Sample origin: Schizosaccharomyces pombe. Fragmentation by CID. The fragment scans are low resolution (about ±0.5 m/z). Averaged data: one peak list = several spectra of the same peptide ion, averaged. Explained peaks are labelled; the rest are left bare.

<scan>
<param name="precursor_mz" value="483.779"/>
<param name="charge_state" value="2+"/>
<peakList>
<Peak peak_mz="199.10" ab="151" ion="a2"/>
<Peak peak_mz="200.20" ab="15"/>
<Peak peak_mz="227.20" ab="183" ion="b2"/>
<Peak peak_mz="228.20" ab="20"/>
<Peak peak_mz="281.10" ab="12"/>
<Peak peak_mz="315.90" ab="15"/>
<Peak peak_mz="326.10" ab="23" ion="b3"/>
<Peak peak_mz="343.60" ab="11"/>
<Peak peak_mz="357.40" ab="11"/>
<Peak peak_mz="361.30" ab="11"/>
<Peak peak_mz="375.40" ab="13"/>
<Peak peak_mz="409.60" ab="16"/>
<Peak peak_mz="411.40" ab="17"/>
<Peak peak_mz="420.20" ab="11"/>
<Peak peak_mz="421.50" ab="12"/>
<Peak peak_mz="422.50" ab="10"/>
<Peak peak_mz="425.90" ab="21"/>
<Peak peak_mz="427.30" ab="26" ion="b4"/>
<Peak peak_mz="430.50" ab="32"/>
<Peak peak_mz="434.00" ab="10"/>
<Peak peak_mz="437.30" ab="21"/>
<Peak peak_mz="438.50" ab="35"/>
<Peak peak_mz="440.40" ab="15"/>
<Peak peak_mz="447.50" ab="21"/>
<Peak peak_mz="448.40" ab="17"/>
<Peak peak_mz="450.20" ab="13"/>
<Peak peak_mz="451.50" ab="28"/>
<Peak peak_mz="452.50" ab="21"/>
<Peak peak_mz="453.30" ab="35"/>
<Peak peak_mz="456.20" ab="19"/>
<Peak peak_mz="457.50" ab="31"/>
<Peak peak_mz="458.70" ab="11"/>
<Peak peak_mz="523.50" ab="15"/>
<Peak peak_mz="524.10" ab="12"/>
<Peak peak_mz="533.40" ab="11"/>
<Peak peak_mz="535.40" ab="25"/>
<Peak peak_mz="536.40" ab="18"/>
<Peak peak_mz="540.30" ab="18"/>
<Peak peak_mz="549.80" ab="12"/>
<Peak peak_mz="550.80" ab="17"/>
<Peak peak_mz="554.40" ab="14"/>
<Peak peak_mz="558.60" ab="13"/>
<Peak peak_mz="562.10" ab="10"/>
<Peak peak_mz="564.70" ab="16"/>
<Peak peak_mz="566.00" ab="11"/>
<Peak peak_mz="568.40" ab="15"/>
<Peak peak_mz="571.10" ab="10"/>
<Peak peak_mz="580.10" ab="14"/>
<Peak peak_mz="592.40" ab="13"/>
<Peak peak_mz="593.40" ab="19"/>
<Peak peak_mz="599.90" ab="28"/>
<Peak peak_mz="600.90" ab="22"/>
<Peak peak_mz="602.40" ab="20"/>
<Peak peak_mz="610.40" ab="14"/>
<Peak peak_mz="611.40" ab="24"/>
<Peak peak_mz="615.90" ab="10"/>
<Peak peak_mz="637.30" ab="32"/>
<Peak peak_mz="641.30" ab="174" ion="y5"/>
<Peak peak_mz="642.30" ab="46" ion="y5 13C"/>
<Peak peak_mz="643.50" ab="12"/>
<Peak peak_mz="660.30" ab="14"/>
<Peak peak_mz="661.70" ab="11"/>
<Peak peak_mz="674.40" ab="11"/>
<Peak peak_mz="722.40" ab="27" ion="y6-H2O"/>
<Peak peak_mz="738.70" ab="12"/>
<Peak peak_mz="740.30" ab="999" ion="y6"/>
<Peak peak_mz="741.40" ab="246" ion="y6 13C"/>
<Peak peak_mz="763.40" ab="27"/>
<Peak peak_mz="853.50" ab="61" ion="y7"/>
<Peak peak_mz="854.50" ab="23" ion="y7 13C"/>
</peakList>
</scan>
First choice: ILVTETYK
Probability: 99%
Molecular formula: C45H75N9O14; Protein's organism: Schizosaccharomyces pombe; Stretches of unproven order: E5-K8